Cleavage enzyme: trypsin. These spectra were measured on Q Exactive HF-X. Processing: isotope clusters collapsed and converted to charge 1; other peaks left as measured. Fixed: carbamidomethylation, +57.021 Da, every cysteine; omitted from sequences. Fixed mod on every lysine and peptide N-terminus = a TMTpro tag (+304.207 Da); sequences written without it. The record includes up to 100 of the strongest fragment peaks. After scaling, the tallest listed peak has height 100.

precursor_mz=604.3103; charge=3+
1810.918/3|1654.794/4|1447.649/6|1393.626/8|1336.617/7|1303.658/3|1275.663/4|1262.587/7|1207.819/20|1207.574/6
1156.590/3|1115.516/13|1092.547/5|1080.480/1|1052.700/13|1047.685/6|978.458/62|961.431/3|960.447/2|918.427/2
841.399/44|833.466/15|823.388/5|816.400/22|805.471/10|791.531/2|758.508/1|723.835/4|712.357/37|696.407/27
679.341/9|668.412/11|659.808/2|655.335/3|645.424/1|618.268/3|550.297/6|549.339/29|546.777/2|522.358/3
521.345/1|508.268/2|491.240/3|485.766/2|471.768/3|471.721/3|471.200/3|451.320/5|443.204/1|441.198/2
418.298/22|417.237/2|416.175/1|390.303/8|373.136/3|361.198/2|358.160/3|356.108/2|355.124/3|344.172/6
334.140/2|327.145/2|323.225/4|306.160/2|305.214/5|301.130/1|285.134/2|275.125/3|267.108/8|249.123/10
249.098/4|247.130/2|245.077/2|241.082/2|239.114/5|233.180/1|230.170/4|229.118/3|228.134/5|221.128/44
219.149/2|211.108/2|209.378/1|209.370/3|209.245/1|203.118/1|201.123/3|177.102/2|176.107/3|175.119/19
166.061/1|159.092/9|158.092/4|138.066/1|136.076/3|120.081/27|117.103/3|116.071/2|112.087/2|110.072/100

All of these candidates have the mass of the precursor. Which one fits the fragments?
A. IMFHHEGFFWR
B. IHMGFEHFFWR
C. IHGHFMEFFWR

Option A.

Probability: 0.99
What each peak is: y1 at 175.119 | y2 at 361.198 | y3 at 508.268 | y4 at 655.335 | y5 at 712.357 | y6 at 841.399 | y7 at 978.458 | y8 at 1115.516 | y9 at 1262.587 | y10 at 1393.626 | b1 at 418.298 | b2 at 549.339 | b3 at 696.407 | b4 at 833.466 | b4++ at 417.237 | b5++ at 485.766 | b7 at 1156.590 | b8 at 1303.658 | y1-NH3 at 158.092 | y2-NH3 at 344.172 | y3-NH3 at 491.240 | y6-H2O at 823.388 | y7-H2O at 960.447 | y7-NH3 at 961.431 | a1 at 390.303 | a2 at 521.345 | a3 at 668.412 | a4 at 805.471 | a8 at 1275.663 | prec at 1810.918 | internal HE-CO at 239.114 | internal HH-CO at 247.130 | internal HE-H2O at 249.098 | internal HE at 267.108 | internal HH at 275.125 | internal FH at 285.134 | internal EGF at 334.140 | internal MFH at 416.175 | internal HEGF at 471.200 | imm(H) at 110.072 | imm(R-NH3) at 112.087 | imm(F) at 120.081 | imm(W) at 159.092 | tag ion at 305.214